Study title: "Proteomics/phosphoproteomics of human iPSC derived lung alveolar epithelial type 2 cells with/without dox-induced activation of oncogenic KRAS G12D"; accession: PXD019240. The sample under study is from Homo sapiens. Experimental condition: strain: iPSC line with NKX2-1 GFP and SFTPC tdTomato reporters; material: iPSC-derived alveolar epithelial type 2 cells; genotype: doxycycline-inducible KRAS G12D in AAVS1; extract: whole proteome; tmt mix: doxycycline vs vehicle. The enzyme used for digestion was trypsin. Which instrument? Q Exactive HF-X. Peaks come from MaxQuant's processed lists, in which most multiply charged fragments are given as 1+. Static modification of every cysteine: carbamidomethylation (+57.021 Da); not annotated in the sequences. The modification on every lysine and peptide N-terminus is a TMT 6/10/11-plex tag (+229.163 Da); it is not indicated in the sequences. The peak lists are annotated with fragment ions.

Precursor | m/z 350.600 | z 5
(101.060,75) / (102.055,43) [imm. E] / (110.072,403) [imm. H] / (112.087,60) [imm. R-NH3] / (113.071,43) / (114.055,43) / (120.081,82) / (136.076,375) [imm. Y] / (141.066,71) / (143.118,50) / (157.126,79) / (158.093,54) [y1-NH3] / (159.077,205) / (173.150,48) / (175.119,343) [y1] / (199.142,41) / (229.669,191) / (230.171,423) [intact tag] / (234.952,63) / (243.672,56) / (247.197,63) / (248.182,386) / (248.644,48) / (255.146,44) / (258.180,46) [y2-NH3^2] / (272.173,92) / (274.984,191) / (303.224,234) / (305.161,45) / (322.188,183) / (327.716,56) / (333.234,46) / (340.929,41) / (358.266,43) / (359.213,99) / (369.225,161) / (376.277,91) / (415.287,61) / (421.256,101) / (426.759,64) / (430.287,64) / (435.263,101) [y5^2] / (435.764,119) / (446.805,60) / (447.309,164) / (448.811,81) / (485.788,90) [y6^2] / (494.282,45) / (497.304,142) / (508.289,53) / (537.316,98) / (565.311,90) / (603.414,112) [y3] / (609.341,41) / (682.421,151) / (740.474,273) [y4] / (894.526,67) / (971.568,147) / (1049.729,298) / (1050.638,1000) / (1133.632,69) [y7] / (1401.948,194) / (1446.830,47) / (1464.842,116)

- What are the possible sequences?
  DAVTYTEHAKR
Confidence in the match: 99%

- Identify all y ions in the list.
  y1, y3, y4, y5, y6 and y7.

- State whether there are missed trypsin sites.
  Yes, 1; the enzyme did not cut after K10.

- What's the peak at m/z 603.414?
  m/z 603.414 is due to y3, that is, the last 3 residues (AKR), charge 1+.